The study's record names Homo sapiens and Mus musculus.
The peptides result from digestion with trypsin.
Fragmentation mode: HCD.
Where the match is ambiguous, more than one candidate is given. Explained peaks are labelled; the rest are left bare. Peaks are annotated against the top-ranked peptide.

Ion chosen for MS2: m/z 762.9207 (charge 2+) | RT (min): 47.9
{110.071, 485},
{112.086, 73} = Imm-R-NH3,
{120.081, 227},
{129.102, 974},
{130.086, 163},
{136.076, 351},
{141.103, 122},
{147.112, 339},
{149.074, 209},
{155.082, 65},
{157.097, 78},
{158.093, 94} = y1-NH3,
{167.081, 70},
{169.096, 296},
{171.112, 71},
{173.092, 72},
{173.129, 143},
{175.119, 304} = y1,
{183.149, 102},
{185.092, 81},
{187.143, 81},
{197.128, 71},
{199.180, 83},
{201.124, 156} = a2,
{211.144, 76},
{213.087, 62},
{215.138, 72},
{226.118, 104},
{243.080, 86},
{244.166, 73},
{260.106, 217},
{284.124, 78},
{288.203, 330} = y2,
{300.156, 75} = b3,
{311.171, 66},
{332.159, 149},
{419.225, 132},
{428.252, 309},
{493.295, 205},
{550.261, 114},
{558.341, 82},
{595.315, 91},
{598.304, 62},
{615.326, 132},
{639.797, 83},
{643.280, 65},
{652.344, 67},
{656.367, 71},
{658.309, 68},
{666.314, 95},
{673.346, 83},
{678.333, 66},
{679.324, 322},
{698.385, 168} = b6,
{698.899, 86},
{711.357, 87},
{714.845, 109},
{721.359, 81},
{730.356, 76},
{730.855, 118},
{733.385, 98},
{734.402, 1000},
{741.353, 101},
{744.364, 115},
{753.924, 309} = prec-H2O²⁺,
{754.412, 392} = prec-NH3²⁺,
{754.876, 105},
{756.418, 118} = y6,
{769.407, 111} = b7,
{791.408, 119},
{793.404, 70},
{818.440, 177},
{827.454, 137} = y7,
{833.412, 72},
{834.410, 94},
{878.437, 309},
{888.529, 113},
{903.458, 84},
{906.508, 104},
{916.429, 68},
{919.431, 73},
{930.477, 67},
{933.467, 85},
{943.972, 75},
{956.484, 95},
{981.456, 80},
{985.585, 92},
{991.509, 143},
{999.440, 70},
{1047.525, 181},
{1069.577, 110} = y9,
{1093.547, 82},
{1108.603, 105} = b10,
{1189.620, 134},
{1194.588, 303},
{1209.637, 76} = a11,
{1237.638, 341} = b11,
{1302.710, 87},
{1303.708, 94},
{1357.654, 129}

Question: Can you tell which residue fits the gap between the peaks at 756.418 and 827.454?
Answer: Peak-to-peak difference 71.036; matches alanine (A), residue mass 71.037.

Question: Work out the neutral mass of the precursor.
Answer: 1523.827 Da; that is (m/z − 1.00728) times 2.

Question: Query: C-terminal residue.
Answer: Arginine (R)

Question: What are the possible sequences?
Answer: EVARLEAPLEELR - firm, 99%
Likely co-fragmented peptide: MQTDKPFDQTTISLQMGTNK/3 at m/z 762.04, with y1 147.112, b2 260.106, y4 419.225, y5 550.261, y7 791.408, y8 878.437